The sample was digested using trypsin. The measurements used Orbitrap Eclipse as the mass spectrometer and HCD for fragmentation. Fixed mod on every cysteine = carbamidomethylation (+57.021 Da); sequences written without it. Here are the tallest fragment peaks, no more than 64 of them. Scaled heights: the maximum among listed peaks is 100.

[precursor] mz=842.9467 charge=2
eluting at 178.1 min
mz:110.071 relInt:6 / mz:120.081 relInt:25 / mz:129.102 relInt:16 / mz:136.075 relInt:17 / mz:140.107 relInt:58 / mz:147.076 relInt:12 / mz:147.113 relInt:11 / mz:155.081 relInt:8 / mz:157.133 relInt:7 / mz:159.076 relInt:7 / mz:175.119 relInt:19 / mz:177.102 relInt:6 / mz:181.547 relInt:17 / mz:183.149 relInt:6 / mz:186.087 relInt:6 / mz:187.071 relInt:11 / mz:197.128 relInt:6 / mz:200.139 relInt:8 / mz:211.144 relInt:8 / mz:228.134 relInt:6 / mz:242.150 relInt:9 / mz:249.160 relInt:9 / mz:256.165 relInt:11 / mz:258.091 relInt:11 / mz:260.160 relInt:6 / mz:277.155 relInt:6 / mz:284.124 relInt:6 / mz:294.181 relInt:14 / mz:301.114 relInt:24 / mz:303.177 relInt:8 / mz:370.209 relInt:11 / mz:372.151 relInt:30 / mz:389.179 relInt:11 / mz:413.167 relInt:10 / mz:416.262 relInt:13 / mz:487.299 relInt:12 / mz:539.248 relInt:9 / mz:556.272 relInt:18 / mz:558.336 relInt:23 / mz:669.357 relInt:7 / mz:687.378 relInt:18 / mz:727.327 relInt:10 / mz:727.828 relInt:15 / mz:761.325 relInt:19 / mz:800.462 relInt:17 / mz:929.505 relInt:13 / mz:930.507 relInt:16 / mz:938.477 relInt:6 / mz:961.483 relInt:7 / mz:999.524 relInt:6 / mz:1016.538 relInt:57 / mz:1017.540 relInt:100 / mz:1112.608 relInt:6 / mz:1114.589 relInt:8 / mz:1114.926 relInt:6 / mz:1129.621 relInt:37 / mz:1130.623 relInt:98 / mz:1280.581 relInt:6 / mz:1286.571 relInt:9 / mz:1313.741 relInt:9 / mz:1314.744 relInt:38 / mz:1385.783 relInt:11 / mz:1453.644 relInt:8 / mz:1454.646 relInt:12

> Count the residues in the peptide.
Peptide length = 15 residues.

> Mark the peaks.
175.119 [y1 +R] | 303.177 [y2 +Q] | 416.262 [y3 +L] | 487.299 [y4 +A] | 558.336 [y5 +A] | 687.378 [y6 +E] | 800.462 [y7 +L] | 929.505 [y8 +E] | 1016.538 [y9 +S] | 1129.621 [y10 +L] | 1313.741 [y11 +K(+56.03)] | 187.071 [b2 +DA] | 301.114 [b3 +N] | 372.151 [b4 +A] | 556.272 [b5 +K(+56.03)] | 669.357 [b6 +L] | 539.248 [b5-NH3] | 159.076 [a2] | 256.165 [internal AAL] | 370.209 [internal NAK(+56.03)]

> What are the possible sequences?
{"DANAK(+56.03)LSELEAALQR": "highly likely, 90%"}

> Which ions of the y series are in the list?
y1, y2, y3, y4, y5, y6, y7, y8, y9, y10 and y11.

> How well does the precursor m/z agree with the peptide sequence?
Theory gives m/z 842.9469; the error is then -0.2 ppm.

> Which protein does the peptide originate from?
Keratin, type II cytoskeletal 8 (KRT8, P05787, Homo sapiens), residues 348 to 362.